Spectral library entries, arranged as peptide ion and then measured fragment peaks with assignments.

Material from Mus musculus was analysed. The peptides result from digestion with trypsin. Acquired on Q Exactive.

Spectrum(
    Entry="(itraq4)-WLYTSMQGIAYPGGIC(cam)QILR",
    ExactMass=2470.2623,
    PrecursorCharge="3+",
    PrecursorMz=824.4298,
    mz=[104.053,136.076,143.118,145.108,155.081,175.119,186.087,212.103,288.203,289.096,297.192,325.187,331.187,380.201,402.180,444.273,485.216,507.281,529.345,556.272,579.341,607.336,613.276,689.376,690.375,708.385,726.361,759.394,777.405,795.417,859.482,908.445,916.503,926.458,996.532,1013.555,1054.515,1111.536,1176.618,1247.655],
    intensity=[8.2,29.8,7.3,6.0,4.8,16.6,5.2,8.8,6.1,7.2,10.7,6.0,14.7,5.0,6.4,20.3,4.6,12.7,4.8,12.0,7.9,24.4,8.4,14.5,21.1,10.8,6.5,18.3,28.5,21.1,11.0,14.4,29.7,6.8,7.3,100.0,10.4,29.9,17.2,14.1],
    ion=["immonium M","immonium Y","","cleaved tag","PG internal","y1","QG internal","PGG internal","y2","C(cam)Q internal","","PGGI internal","b1","","IC(cam)Q internal","b2","PGGIC(cam) internal","y9^2","y4","","a3","b3","PGGIC(cam)Q internal","y5","b4-H2O","b4","","","b5-H2O","b5","y7","b6-H2O","y8","b6","y9-NH3","y9","b7","b8","y10","y11"]
)
Match probability: 99%